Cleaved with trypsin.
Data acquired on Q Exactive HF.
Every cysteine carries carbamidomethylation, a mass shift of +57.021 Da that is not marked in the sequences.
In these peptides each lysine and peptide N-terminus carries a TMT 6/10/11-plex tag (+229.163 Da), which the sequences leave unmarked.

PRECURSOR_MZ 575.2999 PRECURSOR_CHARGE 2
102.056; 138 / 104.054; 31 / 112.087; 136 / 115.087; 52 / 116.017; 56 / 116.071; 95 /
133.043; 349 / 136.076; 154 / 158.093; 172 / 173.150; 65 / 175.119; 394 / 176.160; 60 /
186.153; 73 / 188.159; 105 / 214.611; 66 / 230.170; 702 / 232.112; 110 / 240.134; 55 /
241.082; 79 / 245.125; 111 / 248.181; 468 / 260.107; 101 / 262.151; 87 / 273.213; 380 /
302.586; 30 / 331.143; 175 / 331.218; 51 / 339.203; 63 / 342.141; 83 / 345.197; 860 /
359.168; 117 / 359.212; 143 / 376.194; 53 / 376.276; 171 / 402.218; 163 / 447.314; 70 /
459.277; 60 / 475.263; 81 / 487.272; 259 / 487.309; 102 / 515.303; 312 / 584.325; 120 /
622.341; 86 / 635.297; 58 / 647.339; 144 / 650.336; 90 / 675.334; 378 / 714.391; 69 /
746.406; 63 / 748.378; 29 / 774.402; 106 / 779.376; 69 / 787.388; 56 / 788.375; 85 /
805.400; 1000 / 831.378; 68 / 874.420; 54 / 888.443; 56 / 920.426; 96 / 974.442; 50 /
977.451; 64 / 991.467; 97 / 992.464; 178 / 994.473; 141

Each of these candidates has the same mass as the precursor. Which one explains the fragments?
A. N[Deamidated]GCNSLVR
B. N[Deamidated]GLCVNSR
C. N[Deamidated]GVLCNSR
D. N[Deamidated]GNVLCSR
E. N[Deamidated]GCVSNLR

B, namely N[Deamidated]GLCVNSR.

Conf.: firm, 99%
Peak assignments:
ion	m/z
y1	175.119
y2	262.151
y3	376.194
y4	475.263
y5	635.297
y6	748.378
y7	805.400
b1	345.197
b2	402.218
b3	515.303
b4	675.334
b5	774.402
b6	888.443
y1-17	158.093
y2-17	245.125
y3-17	359.168
y7-18	787.388
y7-17	788.375
a3	487.309
a4	647.339
a5	746.406
CV-28 internal	232.112
CV internal	260.107
GLC internal	331.143
R-17 immonium	112.087
C(cam) immonium	133.043
cleaved tag	230.170